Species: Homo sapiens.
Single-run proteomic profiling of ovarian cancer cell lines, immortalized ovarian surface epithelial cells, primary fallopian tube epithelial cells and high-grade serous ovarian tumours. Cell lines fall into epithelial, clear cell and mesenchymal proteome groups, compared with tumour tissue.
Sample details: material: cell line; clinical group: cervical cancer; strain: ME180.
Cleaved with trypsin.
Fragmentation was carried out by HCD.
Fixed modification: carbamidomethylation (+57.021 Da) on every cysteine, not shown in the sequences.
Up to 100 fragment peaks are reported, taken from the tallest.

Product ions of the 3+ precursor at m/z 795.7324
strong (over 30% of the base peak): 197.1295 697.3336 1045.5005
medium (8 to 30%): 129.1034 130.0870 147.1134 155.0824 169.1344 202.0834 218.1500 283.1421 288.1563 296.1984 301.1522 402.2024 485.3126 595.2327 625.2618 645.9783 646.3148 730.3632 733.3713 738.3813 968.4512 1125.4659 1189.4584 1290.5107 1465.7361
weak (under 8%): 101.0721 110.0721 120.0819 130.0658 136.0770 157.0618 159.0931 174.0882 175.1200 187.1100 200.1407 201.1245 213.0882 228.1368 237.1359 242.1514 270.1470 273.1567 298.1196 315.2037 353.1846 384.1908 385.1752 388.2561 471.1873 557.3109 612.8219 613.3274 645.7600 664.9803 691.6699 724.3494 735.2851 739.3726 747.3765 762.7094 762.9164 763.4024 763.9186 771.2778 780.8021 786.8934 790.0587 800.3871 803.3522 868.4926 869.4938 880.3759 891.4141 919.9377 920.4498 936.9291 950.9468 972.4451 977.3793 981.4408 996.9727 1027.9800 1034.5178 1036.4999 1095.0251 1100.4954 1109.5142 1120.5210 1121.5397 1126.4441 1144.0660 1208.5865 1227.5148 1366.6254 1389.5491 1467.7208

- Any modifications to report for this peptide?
  Yes, it bears deamidation on N11.

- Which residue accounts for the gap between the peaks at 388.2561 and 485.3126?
  Peak-to-peak difference 97.0565; matches proline (P), residue mass 97.0528.

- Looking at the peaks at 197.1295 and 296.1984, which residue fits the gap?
  That is a gap of 99.0689, so it matches valine (V) (residue mass 99.0684).

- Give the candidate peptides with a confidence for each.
  VPVPGPGSGGN[+0.9840]GPEREGPEEPGLAK [99%]

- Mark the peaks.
  y1 +K	147.1134
y2 +A	218.1500
y4 +GL	388.2561
y5 +P	485.3126
y14	1465.7361
y14++	733.3713
y18++	891.4141
y19++ +G	919.9377
y20++ +P	968.4512
y21++ +G	996.9727
y22++ +P	1045.5005
y22+++	697.3336
y23++ +V	1095.0251
y24+++ +P	762.7094
b2 +VP	197.1295
b3 +V	296.1984
b11	920.4498
b20++	950.9468
b22++ +PG	1027.9800
y1-H2O	129.1034
y1-NH3	130.0870
y2-H2O	200.1407
y2-NH3	201.1245
y22-H2O++	1036.4999
a2	169.1344
p-NH3+++	790.0587
int(GSG)	202.0834
int(GLA)	242.1514
int(PGSGGN[+0.9840])	471.1873